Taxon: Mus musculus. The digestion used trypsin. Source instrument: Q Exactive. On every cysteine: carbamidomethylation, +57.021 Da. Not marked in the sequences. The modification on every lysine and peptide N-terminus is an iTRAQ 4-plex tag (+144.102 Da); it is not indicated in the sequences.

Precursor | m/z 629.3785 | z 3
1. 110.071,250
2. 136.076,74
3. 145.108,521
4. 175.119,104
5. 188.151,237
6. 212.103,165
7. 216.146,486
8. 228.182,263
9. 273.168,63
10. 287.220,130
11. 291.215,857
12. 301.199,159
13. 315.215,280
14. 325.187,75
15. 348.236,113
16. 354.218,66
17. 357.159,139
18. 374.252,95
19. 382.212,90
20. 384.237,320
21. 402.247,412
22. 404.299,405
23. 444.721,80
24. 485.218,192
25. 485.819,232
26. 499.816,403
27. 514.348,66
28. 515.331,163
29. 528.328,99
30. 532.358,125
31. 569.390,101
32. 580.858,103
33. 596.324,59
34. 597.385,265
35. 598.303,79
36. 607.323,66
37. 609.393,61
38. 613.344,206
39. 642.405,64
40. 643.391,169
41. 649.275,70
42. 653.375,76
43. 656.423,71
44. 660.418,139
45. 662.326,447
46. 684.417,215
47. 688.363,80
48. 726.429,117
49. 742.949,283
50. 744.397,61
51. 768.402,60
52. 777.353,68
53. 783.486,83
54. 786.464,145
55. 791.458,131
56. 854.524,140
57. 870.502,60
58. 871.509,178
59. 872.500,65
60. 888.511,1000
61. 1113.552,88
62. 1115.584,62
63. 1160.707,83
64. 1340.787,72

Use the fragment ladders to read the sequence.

Converting the precursor at m/z 629.3785 (3+) to neutral mass gives 1885.114 Da.

The y-ion series, read from the C-terminus, with a start of 19.018 (water plus a proton):
y1 291.215: +272.197 = K(+144.10)
y2 404.299: +113.084 = L/I
y3 532.358: +128.059 = Q
y4 660.418: +128.060 = Q
y5 791.458: +131.040 = M
y6 888.511: +97.053 = P
y7 1160.707: +272.196 = K(+144.10)
Last y -> MH+ (whole peptide): 725.41 = residues left unassigned

b series (read from the N-terminus; start 1.007, a proton):
b1 216.146: +215.139 = A with the terminal +144.10
b2 315.215: +99.069 = V
b3 402.247: +87.032 = S
b5 613.344: +211.097 = possibly N + P (order not shown)
b6 726.429: +113.085 = L/I

These singly charged ions give only part of the sequence: AVS[gap 211.097]LKPMQQLK. Mass does not tell L from I, so L stands for either.

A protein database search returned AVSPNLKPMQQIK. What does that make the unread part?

211.097 Da is PN, whose residues add up to 211.096.
Whole peptide: calculated 1885.118 Da, measured 1885.114.

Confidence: high, 99%
Peaks accounted for: 888.511 is y6 | 291.215 is y1 | 145.108 is tag ion | 216.146 is b1 | 402.247 is b3 | 404.299 is y2 | 499.816 is b7++ | 384.237 is b3-H2O | 742.949 is y10++ | 315.215 is b2 | 597.385 is PNLK internal | 188.151 is a1 | 613.344 is b5 | 485.218 is PMQQ internal | 643.391 is y4-NH3 | 212.103 is PN internal | 515.331 is y3-NH3 | 786.464 is y11++ | 357.159 is PMQ internal | 660.418 is y4 | 791.458 is y5 | 287.220 is a2 | 532.358 is y3 | 726.429 is b6 | 580.858 is y7++ | 374.252 is a3 | 1160.707 is y7 | 598.303 is PMQQI internal | 325.187 is PNL internal | 514.348 is y3-H2O | 642.405 is y4-H2O